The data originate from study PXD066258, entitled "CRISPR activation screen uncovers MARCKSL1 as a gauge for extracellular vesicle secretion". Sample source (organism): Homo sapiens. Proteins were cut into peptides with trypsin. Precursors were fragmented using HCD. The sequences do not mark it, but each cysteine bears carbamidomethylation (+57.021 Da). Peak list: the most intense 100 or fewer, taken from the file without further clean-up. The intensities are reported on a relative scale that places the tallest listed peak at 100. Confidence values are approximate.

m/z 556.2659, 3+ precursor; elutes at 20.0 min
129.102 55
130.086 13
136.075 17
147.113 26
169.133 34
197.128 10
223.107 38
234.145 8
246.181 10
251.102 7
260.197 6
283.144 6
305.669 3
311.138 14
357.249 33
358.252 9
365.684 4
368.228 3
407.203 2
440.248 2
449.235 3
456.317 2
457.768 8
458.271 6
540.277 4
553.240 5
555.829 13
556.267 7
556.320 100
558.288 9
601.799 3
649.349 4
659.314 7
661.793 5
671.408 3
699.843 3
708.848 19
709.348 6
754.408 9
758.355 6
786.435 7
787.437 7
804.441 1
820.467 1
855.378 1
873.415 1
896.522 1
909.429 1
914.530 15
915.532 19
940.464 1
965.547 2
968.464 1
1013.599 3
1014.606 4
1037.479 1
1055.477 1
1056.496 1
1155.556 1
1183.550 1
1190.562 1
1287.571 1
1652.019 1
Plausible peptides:
#1 SYVDRHMESLSQSK, 99%
Elemental formula: C69H111N21O25S; Theoretical neutral mass: 1665.7781 Da; Precursor mass error: -1.3 ppm; Share of listed intensity explained: 39%; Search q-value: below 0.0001; Protein: Enhancer of mRNA-decapping protein 3 (EDC3, Q96F86); Location: 140-153
Peak labels:
147.113	y1
234.145	y2
449.235	y4
649.349	y6
909.429	y8
601.799	y10²⁺
659.314	y11²⁺
708.848	y12²⁺
251.102	b2
758.355	b6
553.240	b9²⁺
129.102	y1-H2O
130.086	y1-NH3
699.843	y12-H2O²⁺
1287.571	b11-H2O
223.107	a2
556.267	parent³⁺
136.075	Imm-Y
709.348	y12²⁺ 13C